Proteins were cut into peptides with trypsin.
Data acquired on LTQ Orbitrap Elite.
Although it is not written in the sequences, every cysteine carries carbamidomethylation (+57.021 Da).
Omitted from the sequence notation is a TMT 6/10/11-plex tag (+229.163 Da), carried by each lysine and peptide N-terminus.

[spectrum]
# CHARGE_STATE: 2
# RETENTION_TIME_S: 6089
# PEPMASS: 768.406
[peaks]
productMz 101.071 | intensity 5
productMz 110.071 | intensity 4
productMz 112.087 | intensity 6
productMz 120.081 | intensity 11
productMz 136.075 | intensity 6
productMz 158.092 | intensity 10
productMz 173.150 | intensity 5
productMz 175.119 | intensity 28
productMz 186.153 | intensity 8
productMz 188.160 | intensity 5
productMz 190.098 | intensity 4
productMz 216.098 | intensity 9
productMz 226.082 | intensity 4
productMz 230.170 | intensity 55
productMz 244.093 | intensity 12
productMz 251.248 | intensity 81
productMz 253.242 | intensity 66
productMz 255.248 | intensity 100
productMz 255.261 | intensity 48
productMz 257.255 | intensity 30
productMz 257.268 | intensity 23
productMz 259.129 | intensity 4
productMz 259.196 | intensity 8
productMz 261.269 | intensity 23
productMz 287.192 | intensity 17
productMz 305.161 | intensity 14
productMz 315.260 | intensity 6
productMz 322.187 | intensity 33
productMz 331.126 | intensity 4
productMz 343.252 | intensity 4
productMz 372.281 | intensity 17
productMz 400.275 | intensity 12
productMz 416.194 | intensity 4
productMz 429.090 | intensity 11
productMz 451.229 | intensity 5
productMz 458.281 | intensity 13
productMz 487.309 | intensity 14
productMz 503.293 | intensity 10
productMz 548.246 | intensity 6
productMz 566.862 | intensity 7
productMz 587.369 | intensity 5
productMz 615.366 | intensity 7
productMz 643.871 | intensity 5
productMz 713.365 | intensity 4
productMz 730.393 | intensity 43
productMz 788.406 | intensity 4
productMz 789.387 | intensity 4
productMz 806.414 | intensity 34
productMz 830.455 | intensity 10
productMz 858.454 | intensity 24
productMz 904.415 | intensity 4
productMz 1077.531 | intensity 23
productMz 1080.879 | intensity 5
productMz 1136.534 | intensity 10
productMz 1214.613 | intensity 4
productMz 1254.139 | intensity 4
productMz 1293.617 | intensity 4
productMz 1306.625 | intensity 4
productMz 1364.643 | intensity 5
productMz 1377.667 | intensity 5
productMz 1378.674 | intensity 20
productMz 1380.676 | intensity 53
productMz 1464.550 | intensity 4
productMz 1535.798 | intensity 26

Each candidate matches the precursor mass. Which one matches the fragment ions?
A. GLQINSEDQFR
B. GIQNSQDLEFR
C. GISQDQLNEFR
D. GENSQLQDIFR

C, peptide GISQDQLNEFR.

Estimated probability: 0.99
Fragment annotation:
101.071  imm. Q
112.087  imm. R-NH3
120.081  imm. F
158.092  y1-NH3
175.119  y1
230.170  intact tag
259.196  a1
287.192  b1
305.161  y2-NH3
322.187  y2
331.126  internal SQD
372.281  a2
400.275  b2
451.229  y3
487.309  b3
548.246  y4-NH3
587.369  a4
615.366  b4
713.365  b5-NH3
730.393  b5
788.406  y6-H2O
789.387  y6-NH3
806.414  y6
830.455  a6
858.454  b6
904.415  y7-NH3
1136.534  y9
1214.613  b9
1535.798  precursor